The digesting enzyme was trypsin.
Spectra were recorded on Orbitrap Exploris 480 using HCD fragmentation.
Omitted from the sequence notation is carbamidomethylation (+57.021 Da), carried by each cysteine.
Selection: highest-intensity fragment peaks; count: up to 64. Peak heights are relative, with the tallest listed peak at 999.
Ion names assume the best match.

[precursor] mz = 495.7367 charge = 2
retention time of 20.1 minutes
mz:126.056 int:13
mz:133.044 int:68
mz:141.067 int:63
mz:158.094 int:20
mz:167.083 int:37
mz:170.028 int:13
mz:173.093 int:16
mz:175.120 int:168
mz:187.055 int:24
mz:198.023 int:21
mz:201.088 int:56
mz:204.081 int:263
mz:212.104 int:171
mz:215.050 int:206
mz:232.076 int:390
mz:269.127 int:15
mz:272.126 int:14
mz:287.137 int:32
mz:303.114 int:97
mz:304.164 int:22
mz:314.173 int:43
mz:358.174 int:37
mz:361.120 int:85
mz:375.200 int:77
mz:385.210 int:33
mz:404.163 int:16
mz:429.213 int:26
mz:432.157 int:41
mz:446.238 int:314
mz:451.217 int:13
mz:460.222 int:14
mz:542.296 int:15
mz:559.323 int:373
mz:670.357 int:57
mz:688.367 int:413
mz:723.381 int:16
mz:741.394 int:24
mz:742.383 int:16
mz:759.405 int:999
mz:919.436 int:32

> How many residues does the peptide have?
9 residues long.

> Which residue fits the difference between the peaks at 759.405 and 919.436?
gap=160.031; residue=cysteine (C) with carbamidomethylation; residue mass=160.031

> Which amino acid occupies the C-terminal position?
It is arginine (R).

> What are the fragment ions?
mz,ion
759.405,y7
688.367,y6
232.076,b2
559.323,y5
446.238,y4
204.081,a2
175.120,y1
303.114,b3
361.120,internal-CAE
375.200,y3
133.044,C(cam) immonium
670.357,y6-18
201.088,internal-AE
314.173,internal-AEI
432.157,b4
358.174,y3-17
385.210,internal-AEIA
919.436,y8
287.137,y2-17
429.213,y4-17
741.394,y7-18
304.164,y2
158.094,y1-17
173.093,internal-AE-28
742.383,y7-17
404.163,a4
542.296,y5-17
272.126,internal-AAQ(deam)
460.222,y8^2
451.217,y8-18^2

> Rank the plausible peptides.
ACAEIAAQ(deam)R
Assignment confidence: secure, 99%
Could also be: none close

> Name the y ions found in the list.
y1, y2, y3, y4, y5, y6, y7 and y8.

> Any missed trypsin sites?
None were missed.

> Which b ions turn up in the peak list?
b2, b3 and b4.

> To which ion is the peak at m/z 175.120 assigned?
The peak at m/z 175.120 is y1: the last residue (R), charge 1+.